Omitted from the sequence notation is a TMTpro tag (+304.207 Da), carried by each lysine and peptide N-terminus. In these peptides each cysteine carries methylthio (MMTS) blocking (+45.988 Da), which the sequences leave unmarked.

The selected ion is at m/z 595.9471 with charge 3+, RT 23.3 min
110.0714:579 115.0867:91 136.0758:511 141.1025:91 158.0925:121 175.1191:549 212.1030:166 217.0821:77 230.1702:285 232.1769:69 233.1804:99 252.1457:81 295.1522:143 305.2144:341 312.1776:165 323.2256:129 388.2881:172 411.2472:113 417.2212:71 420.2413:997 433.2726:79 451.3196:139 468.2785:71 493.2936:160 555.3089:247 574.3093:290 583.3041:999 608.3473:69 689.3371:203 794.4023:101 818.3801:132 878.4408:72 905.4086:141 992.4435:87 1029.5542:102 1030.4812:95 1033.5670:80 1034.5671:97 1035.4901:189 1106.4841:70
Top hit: DYPNSSEDYVHR
Est. probability: 99%
Modifications: only the fixed ones
Formula: C71[13C]7H113N19[15N]2O27
Error: -5.3 ppm
Bonds covered: 11 of 11
Organism: Homo sapiens
Measured neutral mass: 1784.819 Da
Residues the ladder does not order: none
Peak assignments: 110.0714 = imm. H, 136.0758 = imm. Y, 158.0925 = y1-17, 175.1191 = y1, 212.1030 = int PN, 217.0821 = int SE, 295.1522 = y2-17, 305.2144 = tag ion, 312.1776 = y2, 411.2472 = y3, 420.2413 = b1, 555.3089 = a2, 574.3093 = y4, 583.3041 = b2, 689.3371 = y5, 794.4023 = b4, 818.3801 = y6, 905.4086 = y7, 992.4435 = y8, 1106.4841 = y9

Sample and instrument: In terms of species, the sample is from Homo sapiens. Conditions of this sample: strain: LNCaP; material: nuclear lysate. The digesting enzyme was trypsin. Instrument: Orbitrap Exploris 480 (fragmentation by HCD).